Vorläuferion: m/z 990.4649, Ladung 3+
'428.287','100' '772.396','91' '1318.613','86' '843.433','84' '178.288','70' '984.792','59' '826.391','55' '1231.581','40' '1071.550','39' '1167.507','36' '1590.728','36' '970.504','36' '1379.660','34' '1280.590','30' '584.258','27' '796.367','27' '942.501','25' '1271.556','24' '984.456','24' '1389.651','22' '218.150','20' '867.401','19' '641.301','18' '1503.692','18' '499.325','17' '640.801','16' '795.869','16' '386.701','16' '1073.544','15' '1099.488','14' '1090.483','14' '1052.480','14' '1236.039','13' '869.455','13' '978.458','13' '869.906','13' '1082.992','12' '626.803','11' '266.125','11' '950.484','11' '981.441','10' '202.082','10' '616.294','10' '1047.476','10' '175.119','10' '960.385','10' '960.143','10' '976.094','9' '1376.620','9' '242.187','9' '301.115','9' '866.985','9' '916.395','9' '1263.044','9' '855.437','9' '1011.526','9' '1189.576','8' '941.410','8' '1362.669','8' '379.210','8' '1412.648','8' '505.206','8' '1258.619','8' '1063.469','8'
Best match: GANFDKYAGQDIVSNASC[Carbamidomethyl]TTN[Ammonia-loss]C[Carbamidomethyl]LAPLAK
Probability correct: 75%
Not ruled out: none
Explained peaks: 218.150: y2; 428.287: y4; 499.325: y5; 869.455: y8; 970.504: y9; 1071.550: y10; 1231.581: y11; 616.294: y11++; 1318.613: y12; 1389.651: y13; 1503.692: y14; 1590.728: y15; 795.869: y15++; 505.206: b5; 796.367: b7; 867.401: b8; 1052.480: b10; 1167.507: b11; 584.258: b11++; 1280.590: b12; 640.801: b12++; 1379.660: b13; 826.391: b16++; 869.906: b17++; 1099.488: b21++; 1236.039: b23++; 1271.556: b24++; 1376.620: b26++; 1412.648: y26-NH3++; 941.410: b18-NH3++; 1263.044: b24-NH3++; 984.456: p-H2O+++; 984.792: p-NH3+++; 202.082: int SN; 301.115: int GQD; 641.301: b12++ iso1

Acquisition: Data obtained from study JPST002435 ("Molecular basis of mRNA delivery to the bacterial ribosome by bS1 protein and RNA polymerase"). Sampled organism(s): Escherichia coli. Sample conditions: fraction: peptide SEC fraction 7. The peptides come from proteins digested with trypsin. Fragmentation by HCD; spectra measured on Orbitrap Fusion Lumos.